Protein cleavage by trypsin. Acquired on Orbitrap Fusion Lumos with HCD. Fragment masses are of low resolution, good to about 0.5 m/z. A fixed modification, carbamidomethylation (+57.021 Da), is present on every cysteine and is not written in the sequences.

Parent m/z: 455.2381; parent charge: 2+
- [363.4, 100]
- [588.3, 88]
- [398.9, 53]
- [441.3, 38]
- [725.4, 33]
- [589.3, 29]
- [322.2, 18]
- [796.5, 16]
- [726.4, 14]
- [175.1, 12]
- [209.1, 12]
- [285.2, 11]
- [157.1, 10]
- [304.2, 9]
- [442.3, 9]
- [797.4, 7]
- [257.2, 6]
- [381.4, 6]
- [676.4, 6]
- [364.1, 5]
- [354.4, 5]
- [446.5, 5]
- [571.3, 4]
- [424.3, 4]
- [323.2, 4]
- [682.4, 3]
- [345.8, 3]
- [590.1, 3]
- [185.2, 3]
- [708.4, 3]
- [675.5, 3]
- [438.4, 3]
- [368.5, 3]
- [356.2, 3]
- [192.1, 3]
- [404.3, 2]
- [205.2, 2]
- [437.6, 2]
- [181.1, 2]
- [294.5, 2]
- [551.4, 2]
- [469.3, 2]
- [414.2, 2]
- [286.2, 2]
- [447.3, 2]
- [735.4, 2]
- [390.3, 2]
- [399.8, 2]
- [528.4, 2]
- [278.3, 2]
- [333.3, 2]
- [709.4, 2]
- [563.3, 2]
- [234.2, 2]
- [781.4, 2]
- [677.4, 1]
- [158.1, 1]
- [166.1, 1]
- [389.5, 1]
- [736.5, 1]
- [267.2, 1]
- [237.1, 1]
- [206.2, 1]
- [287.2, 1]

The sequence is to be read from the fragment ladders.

The neutral mass calculated from the precursor m/z 455.2381 and charge 2+ is 908.462 Da.

Beginning at water plus a proton (19.018), read the y ions from the C-terminus:
y1 175.1: +156.1 = R
y3 441.3: +266.2 = a gap that fits E + H (order open)
y4 588.3: +147.0 = F
y5 725.4: +137.1 = H
y6 796.5: +71.1 = A
Last y ion to whole peptide (MH+): 113.0 = L/I

b ladder, starting at 1.007 for a proton, read from the N-terminus:
b2 185.2: +184.2 = a gap that fits A + L/I, or P + S (order open)
b3 322.2: +137.0 = H
b4 469.3: +147.1 = F
b6 735.4: +266.1 = a gap that fits E + H (order open)
Remaining mass between the last b ion and MH+ - H2O: 156.1 = R

The steps fix LAHF[gap 266.1]R, where a mass stands for residues that they leave open. Any L could be I.

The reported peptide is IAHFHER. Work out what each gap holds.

HE accounts for the 266.1 gap (calc. 266.102).
Whole peptide: calculated 908.462 Da, measured 908.462.

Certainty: confident, 99%
Annotation: y1-H2O or a2 = 157.1 | y1 = 175.1 | b2 = 185.2 | y2 or b3-H2O = 304.2 | b3 = 322.2 | y5++ = 363.4 | y6++ = 398.9 | y3-NH3 = 424.3 | y3 = 441.3 | y3 M+1 = 442.3 | b4 = 469.3 | y4-NH3 = 571.3 | y4 = 588.3 | y4 M+1 = 589.3 | y5-NH3 = 708.4 | y5-NH3 M+1 = 709.4 | y5 = 725.4 | y5 M+1 = 726.4 | b6 = 735.4 | y6 = 796.5 | y6 M+1 = 797.4